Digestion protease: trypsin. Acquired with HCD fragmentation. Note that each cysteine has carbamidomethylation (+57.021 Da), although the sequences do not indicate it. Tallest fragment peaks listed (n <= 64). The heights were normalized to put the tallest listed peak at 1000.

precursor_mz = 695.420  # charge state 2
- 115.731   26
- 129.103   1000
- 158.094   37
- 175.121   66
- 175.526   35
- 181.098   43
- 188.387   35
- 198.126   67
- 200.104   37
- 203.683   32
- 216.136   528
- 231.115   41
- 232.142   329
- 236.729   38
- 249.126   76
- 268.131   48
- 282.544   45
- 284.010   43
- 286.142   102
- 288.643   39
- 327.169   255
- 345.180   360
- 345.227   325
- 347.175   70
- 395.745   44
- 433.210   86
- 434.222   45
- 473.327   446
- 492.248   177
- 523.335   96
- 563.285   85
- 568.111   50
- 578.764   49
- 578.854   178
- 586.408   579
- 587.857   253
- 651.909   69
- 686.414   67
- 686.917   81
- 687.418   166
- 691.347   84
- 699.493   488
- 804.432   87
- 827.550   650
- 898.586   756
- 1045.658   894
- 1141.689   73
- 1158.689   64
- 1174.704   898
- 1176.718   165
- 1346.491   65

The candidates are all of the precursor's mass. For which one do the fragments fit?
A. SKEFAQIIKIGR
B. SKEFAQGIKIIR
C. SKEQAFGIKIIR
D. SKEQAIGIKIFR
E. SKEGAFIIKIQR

Candidate A, SKEFAQIIKIGR. Count of matched b and y ions: 20 for A, 14 for B, 10 for C, 8 for D and 8 for E.

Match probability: 99%
Peak identities:
158.094: y1-NH3
175.121: y1
198.126: b2-H2O
200.104: internal-AQ
216.136: b2
232.142: y2
327.169: b3-H2O
345.180: b3
345.227: y3
347.175: internal-FAQ
473.327: y4
492.248: b4
523.335: y9^2
563.285: b5
578.854: y10-H2O^2
586.408: y5
587.857: y10^2
651.909: y11^2
686.414: precursor-H2O^2
686.917: precursor-NH3^2
691.347: b6
699.493: y6
804.432: b7
827.550: y7
898.586: y8
1045.658: y9
1158.689: b10
1174.704: y10